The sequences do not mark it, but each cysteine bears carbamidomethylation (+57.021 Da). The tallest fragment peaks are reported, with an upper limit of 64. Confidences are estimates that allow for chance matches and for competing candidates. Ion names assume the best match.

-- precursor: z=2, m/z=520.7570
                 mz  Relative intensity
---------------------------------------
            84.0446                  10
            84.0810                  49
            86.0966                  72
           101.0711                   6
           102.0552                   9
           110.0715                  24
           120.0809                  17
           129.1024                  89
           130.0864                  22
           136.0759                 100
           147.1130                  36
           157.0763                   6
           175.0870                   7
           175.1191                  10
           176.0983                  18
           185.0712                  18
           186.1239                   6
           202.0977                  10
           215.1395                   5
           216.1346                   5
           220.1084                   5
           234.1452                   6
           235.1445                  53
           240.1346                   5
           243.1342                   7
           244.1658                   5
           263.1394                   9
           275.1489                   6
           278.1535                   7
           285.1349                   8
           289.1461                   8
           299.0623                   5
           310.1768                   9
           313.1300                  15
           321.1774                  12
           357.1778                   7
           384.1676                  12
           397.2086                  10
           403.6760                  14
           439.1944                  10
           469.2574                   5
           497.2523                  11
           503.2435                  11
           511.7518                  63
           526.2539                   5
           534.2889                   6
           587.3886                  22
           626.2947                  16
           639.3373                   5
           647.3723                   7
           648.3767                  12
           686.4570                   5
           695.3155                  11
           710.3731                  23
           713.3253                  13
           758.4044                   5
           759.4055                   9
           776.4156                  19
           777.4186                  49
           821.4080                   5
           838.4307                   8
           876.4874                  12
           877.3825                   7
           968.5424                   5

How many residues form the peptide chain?
8 amino acid residues.

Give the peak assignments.
147.1130 y1
310.1768 y2
397.2086 y3
526.2539 y4
639.3373 y5
710.3731 y6
838.4307 y7
129.1024 y1-H2O
130.0864 y1-NH3
821.4080 y7-NH3
313.1300 b2-H2O
384.1676 b3-H2O
497.2523 b4-H2O
626.2947 b5-H2O
713.3253 b6-H2O
877.3825 b7-NH3
175.0870 a1
511.7518 precursor-H2O^2+
215.1395 int(LE-CO)
243.1342 int(LE)
84.0446 imm(E-H2O)
84.0810 imm(K-NH3)
86.0966 imm(L/I)
101.0711 imm(Q)
102.0552 imm(E)
136.0759 imm(Y)

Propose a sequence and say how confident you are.
#1 W(+15.99)QALESYK (confidence 0.99)

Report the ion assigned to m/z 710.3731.
The m/z 710.3731 peak is y6, meaning the last 6 residues (ALESYK), charge 1+.

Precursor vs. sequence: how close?
Using the theoretical m/z of 520.7560, one obtains an error of +1.9 ppm.